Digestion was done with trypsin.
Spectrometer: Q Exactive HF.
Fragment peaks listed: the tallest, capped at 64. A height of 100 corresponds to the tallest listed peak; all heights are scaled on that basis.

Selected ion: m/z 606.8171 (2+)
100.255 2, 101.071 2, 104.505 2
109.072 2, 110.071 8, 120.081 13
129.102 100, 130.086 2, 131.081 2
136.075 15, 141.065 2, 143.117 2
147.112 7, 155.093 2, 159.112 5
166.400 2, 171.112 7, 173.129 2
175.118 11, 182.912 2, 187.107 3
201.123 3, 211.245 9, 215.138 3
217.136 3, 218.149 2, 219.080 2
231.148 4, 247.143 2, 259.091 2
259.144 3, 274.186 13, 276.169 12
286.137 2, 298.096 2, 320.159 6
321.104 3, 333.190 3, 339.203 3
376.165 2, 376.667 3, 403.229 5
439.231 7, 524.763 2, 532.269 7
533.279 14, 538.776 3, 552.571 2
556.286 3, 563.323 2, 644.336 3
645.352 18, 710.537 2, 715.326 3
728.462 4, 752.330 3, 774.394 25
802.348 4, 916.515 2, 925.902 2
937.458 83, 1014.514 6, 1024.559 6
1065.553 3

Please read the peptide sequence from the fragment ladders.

Precursor m/z 606.8171, charge 2+, neutral mass 1211.620 Da.

The y series is read from the C-terminus and starts from water plus a proton (19.018):
y1 175.118: +156.100 = R
y2 274.186: +99.068 = V
y3 403.229: +129.043 = E
y4 532.269: +129.040 = E
y5 645.352: +113.083 = L/I
y6 774.394: +129.042 = E
y7 937.458: +163.064 = Y
y8 1065.553: +128.095 = K
From the final y ion to the whole peptide (MH+): 147.07 = F

b fragments, read from the N-terminus, starting with one proton (1.007):
b2 276.169: +275.162 = perhaps F + K (order unknown)
b3 439.231: +163.062 = Y

Sequence matched: FKYEIEEVR (theoretical mass 1211.619 Da). The masses do not tell L from I, so that choice is not read from the ladders.

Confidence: very high, 99%
Assigned peaks: y1 = 175.118 | y2 = 274.186 | y3 = 403.229 | y4 = 532.269 | y5 = 645.352 | y6 = 774.394 | y7 = 937.458 | y8 = 1065.553 | y8^2 = 533.279 | b2 = 276.169 | b3 = 439.231 | y8-NH3^2 = 524.763 | b2-NH3 = 259.144 | int(EE) = 259.091 | imm. F = 120.081 | imm. Y = 136.075